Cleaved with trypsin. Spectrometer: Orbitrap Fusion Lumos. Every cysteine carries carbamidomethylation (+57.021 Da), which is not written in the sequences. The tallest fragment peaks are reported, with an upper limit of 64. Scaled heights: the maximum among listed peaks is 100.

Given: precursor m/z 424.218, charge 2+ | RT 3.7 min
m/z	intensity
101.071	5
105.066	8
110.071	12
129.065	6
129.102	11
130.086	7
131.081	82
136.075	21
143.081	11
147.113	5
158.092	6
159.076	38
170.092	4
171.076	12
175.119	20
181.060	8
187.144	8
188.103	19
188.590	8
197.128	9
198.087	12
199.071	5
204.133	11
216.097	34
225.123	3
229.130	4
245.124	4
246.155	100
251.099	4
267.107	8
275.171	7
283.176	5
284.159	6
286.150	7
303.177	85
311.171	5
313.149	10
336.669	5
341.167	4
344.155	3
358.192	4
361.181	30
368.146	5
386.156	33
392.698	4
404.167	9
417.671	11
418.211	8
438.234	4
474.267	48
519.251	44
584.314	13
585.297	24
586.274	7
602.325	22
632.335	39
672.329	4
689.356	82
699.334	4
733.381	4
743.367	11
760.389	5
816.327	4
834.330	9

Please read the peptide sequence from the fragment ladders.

The 2+ precursor ion, m/z 424.218, has neutral mass 846.421 Da.

With water plus a proton (19.018) as the starting point, the y ladder from the C-terminus reads:
y1 175.119: +156.101 = R
y2 246.155: +71.036 = A
y3 361.181: +115.026 = D
y4 474.267: +113.086 = L/I
y5 602.325: +128.058 = Q
y6 689.356: +87.031 = S
y7 760.389: +71.033 = A
From: last y ion; to: whole peptide (MH+); difference: 87.04 = S

matched_peptide = SASQLDAR; calculated_mass = 846.420 Da. The masses do not tell L from I, so that choice is not read from the ladders.

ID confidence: 0.99
Fragment assignments:
- 101.071: imm(Q)
- 131.081: a_2
- 158.092: y_1-NH3
- 159.076: b_2
- 175.119: y_1
- 188.103: internal SQ-CO
- 198.087: internal SQ-H2O
- 216.097: internal SQ
- 229.130: y_2-NH3
- 246.155: y_2
- 336.669: y_6-NH3++
- 344.155: y_3-NH3
- 361.181: y_3
- 474.267: y_4
- 584.314: y_5-H2O
- 585.297: y_5-NH3
- 602.325: y_5
- 672.329: y_6-NH3
- 689.356: y_6
- 743.367: y_7-NH3
- 760.389: y_7